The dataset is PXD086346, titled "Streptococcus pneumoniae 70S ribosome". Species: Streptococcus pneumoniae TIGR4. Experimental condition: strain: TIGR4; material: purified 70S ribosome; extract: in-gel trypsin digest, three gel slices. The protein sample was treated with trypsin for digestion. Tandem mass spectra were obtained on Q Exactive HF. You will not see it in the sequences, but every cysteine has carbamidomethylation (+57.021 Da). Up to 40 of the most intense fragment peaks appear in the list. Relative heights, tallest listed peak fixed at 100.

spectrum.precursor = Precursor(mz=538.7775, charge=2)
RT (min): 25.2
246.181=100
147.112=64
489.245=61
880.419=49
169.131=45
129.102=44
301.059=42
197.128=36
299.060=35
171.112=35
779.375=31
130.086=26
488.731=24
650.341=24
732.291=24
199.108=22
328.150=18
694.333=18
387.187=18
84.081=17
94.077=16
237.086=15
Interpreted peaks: 147.112: y1+; 246.181: y2+; 650.341: y6+; 779.375: y7+; 880.419: y8+; 489.245: y9++; 197.128: b2+; 129.102: y1-H2O+; 130.086: y1-NH3+; 169.131: a2+; 171.112: int PT-CO; 199.108: int PT; 328.150: int PTE; 84.081: immonium K-NH3
Possible sequences:
1. VPTESTTDVK | 99%
Modified residues: none; Formula: C45H77N11O19; Precursor error: +0.7 ppm; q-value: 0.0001; Source protein: DUF4300 domain-containing protein (SP_0899, A0A0H2UPK1); Organism: Streptococcus pneumoniae; Neutral mass: 1075.540 Da; Residues the ladder does not order: S5-D8